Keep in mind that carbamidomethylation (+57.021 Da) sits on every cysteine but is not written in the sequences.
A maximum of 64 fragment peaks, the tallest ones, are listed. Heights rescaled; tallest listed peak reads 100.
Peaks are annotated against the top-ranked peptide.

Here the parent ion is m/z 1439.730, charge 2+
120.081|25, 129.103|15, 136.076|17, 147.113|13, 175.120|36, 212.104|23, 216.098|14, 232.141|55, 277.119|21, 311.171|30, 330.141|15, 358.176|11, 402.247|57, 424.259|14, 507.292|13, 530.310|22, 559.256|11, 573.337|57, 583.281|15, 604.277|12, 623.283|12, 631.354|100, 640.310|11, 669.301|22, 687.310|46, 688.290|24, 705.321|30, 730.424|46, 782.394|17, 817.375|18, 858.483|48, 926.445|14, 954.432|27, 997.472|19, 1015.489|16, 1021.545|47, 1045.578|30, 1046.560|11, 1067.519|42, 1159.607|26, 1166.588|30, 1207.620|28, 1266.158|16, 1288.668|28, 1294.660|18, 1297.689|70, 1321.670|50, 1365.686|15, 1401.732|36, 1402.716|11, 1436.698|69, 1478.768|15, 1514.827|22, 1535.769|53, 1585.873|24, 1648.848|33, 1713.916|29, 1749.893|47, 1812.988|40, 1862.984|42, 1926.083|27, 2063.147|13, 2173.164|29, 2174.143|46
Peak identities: imm F (120.08); imm Y (136.08); y1 (175.12); int PN (212.10); int NT (216.10); y2 (232.14); b2 (277.12); int PNV (311.17); int GGNT (330.14); b3-H2O (358.18); y4 (402.25); int PNVL (424.26); y5 (530.31); b6 (604.28); y6 (631.35); b7-H2O (687.31); b7-NH3 (688.29); b7 (705.32); y7 (730.42); y8 (858.48); b10-H2O (997.47); b10 (1015.49); y9 (1021.55); y10 (1207.62); y11 (1321.67); y12 (1436.70); y13 (1535.77); y14 (1648.85); y15 (1749.89); y16 (1862.98); y19 (2173.16)
Putative peptide: EFVGGNTPNVLTLVDNWYQVTQGIGR as its M+1 isotope (strong)
Mods: none; Monoisotopic mass: 2876.4457 Da; Share of listed intensity explained: 58%; Cleavages seen: 18 of 25; Protein match: Apolipoprotein L2 (APOL2, Q9BQE5); Position in protein: 197-222; Organism: Homo sapiens; Precursor neutral mass: 2877.445 Da (M+1 peak); Residues whose order the peaks leave open: E1-F2, V3-N6, P8-V10, G23-I24

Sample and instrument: Sample origin: Homo sapiens. Experimental condition: run type: fraction series; strain: HEK293; material: cells; dose: 250 µg peptide; fraction: 02. The peptides come from proteins digested with trypsin. Frag. method: HCD.